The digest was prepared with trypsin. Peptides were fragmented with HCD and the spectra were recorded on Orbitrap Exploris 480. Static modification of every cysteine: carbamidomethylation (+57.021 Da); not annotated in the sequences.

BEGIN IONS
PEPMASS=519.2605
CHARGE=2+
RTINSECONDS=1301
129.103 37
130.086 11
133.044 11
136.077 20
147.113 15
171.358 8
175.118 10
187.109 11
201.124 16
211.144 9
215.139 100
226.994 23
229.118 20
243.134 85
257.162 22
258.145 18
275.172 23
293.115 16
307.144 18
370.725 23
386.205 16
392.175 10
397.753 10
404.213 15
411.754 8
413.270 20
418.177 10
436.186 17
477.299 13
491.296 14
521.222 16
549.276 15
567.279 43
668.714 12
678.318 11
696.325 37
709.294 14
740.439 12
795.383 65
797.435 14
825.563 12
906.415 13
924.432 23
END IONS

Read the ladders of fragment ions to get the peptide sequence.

The 2+ precursor ion, m/z 519.2605, has neutral mass 1036.506 Da.

y series from the C-terminal end, starting value H2O + H+ (19.018):
y1 147.113: +128.095 = K
y2 275.172: +128.059 = Q
y3 404.213: +129.041 = E
y4 567.279: +163.066 = Y
y5 696.325: +129.046 = E
y6 795.383: +99.058 = V
y7 924.432: +129.049 = E
From the last y ion to the intact peptide (MH+): 113.08 = L/I

The peptide in the match is LEVEYEQK, at 1036.508 Da by calculation. The masses do not tell L from I, so that choice is not read from the ladders.

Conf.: very strong, 99%
What each peak is: 129.103 y1-H2O, 130.086 y1-NH3, 136.077 Y immonium, 147.113 y1, 201.124 int(EV-CO), 215.139 a2, 229.118 int(EV), 243.134 b2, 257.162 y2-H2O, 258.145 y2-NH3, 275.172 y2, 293.115 int(EY), 386.205 y3-H2O, 404.213 y3, 521.222 int(EVEY), 567.279 y4, 696.325 y5, 795.383 y6, 906.415 y7-H2O, 924.432 y7